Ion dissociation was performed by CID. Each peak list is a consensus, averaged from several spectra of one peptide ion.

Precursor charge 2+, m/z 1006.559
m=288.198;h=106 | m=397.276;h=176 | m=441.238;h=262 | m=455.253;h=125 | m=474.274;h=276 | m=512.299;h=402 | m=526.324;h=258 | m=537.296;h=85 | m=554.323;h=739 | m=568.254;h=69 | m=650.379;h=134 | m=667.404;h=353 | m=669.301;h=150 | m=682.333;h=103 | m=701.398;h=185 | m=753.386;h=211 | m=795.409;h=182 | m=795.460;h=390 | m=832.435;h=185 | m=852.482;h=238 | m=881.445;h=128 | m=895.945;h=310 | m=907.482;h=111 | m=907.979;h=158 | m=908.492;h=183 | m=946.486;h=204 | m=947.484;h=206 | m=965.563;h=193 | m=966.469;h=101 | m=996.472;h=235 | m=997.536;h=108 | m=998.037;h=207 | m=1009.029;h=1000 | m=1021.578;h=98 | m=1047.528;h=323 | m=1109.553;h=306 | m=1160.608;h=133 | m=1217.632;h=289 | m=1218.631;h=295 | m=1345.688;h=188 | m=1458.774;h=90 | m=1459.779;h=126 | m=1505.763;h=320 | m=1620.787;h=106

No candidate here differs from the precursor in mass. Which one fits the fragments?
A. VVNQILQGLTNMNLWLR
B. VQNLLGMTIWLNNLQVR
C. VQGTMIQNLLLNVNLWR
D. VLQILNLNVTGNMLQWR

Answer: A (VVNQILQGLTNMNLWLR). Count of matched b and y ions: 17 for A, 1 for B, 1 for C and 1 for D.

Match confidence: 99%
Assigned peaks: 288.20 = y2 | 441.24 = b4 | 455.25 = int VNQI | 474.27 = y3 | 526.32 = a5 | 537.30 = b5-NH3 | 554.32 = b5 | 650.38 = b6-NH3 | 667.40 = b6 | 701.40 = y5 | 795.46 = b7 | 832.44 = y6 | 852.48 = b8 | 907.48 = y15²⁺ | 907.98 = y15²⁺ isotope | 908.49 = y15²⁺ 2nd isotope | 946.49 = y7 | 947.48 = y7 isotope | 965.56 = b9 | 997.54 = precursor-H2O²⁺ | 998.04 = precursor-NH3²⁺ | 1047.53 = y8 | 1160.61 = y9 | 1217.63 = y10 | 1218.63 = y10 isotope | 1345.69 = y11 | 1458.77 = y12 | 1459.78 = y12 isotope